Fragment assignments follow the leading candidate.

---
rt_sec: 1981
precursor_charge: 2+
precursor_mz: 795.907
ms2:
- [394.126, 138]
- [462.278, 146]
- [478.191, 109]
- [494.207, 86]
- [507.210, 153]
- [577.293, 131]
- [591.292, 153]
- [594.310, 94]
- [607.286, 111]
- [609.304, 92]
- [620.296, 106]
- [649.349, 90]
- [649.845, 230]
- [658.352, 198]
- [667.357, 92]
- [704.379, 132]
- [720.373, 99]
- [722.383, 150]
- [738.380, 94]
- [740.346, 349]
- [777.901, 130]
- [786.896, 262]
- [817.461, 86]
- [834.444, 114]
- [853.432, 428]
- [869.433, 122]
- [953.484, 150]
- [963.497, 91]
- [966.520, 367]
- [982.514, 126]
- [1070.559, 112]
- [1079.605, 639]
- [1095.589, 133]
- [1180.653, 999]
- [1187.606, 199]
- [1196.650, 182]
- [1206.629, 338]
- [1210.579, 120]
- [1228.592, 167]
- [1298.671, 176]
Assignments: {"577.29": "y_5", "740.35": "y_6 +Y", "853.43": "y_7 +I", "966.52": "y_8 +I", "1079.61": "y_9 +L", "1180.65": "y_10 +T", "667.36": "y_11^2 +H[Oxidation]", "738.38": "b_6", "658.35": "y_11-18^2", "722.38": "y_12-18^2", "494.21": "b_4-18", "607.29": "b_5-18", "720.37": "b_6-18", "834.44": "b_7-17", "786.90": "precursor-18^2", "394.13": "internal YDD", "507.21": "internal IYDD"}
Sequence: EQH[Oxidation]TLIIYDDLSK (moderate)
Observed mass: 1589.799 Da

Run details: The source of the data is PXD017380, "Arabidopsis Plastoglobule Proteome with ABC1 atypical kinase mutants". Taxonomy: Arabidopsis thaliana. The sample: strain: Col-0; time: 2.5 weeks growth; medium: soil, 16 hour photoperiod. Proteins were digested with trypsin. The experiment used Q Exactive as its mass spectrometer.